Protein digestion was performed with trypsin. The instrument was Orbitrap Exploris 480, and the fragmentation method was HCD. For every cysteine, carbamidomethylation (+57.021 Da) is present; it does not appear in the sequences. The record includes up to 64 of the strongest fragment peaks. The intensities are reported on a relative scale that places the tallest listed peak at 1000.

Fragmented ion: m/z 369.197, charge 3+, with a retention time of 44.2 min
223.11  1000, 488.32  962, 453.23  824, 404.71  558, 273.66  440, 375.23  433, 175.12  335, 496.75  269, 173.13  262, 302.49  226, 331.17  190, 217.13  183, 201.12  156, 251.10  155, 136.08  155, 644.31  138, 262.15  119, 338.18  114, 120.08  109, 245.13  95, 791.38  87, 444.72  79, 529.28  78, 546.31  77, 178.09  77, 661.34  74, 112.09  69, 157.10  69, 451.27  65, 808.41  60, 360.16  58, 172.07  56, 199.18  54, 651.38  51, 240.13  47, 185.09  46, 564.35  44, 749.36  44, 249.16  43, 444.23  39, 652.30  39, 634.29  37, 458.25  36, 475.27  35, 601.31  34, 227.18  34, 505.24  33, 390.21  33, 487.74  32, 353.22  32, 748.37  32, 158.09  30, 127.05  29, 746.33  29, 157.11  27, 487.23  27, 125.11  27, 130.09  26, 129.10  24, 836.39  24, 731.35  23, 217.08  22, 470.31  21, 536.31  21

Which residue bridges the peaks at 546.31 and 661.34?
The spacing of 115.03 matches aspartate (D), whose residue mass is 115.03.

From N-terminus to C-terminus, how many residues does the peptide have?
It has 10 residues.

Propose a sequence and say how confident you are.
1. ISPFDASGRR - 0.99

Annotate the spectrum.
- R-NH3 immonium, 112.09
- F immonium, 120.08
- internal-SP-CO, 157.10
- y1-H2O+, 157.11
- y1-NH3+, 158.09
- a2+, 173.13
- y1+, 175.12
- internal-SP, 185.09
- b2+, 201.12
- y5++, 273.66
- y8+++, 302.49
- y6++, 331.17
- internal-PFD, 360.16
- y7++, 404.71
- y8-H2O++, 444.23
- y8-NH3++, 444.72
- y8++, 453.23
- y4-NH3+, 458.25
- y4+, 475.27
- y9-H2O++, 487.74
- y9++, 496.75
- y5-NH3+, 529.28
- y5+, 546.31
- y6-NH3+, 644.31
- y6+, 661.34
- y7-NH3+, 791.38
- y7+, 808.41